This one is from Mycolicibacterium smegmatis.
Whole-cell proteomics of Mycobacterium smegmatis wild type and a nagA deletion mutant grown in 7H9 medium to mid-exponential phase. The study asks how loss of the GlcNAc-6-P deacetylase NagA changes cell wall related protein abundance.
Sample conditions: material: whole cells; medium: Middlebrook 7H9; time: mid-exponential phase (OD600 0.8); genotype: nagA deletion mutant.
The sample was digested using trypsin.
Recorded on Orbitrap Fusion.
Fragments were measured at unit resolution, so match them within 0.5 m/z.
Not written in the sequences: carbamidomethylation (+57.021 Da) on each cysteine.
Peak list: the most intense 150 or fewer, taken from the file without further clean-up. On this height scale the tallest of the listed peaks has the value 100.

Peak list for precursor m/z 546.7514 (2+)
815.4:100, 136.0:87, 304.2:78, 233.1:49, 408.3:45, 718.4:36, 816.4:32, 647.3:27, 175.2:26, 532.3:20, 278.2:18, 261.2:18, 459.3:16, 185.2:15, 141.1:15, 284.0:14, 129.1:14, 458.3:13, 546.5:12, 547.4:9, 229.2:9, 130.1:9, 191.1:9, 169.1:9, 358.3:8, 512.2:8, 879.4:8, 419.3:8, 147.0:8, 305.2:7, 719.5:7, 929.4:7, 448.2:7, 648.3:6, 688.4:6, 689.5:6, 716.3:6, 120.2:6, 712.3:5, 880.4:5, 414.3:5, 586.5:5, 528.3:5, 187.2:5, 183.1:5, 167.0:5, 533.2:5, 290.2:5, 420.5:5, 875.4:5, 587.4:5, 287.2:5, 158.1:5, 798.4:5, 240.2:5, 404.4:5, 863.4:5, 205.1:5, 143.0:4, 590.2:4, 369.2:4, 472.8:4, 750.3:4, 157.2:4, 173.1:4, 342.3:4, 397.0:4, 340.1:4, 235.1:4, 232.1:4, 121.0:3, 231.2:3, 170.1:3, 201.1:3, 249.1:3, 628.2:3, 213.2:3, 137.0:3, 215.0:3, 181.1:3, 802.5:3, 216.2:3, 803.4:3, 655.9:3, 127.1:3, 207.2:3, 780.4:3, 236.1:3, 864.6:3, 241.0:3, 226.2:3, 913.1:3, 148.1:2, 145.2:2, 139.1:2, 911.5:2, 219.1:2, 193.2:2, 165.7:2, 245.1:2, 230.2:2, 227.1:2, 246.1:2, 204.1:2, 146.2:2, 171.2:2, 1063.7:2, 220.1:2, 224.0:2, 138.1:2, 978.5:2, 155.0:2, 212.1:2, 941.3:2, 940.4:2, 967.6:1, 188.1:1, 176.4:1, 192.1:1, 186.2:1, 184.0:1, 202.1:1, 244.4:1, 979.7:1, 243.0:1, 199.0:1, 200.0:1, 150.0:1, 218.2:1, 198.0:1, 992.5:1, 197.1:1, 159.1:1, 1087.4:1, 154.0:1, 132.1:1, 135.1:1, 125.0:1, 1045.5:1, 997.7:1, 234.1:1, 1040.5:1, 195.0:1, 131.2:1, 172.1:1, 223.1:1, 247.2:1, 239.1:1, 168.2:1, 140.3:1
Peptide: YNPADIDER
Est. probability: 0.99
PTMs: none
Molecular formula: C46H69N13O18
Precursor mass error: -0.1 ppm
Share of listed intensity explained: 43%
Assigned peaks: 157.2: y_1-H2O | 158.1: y_1-NH3 | 175.2: y_1 | 261.2: b_2-NH3 | 278.2: b_2 | 287.2: y_2-NH3 | 304.2: y_2 | 358.3: b_3-NH3 | 408.3: y_7(2+) | 419.3: y_3 | 532.3: y_4 | 647.3: y_5 | 648.3: y_5 iso1 | 718.4: y_6 | 719.5: y_6 iso1 | 798.4: y_7-NH3 | 815.4: y_7 | 816.4: y_7 iso1 | 911.5: y_8-H2O | 929.4: y_8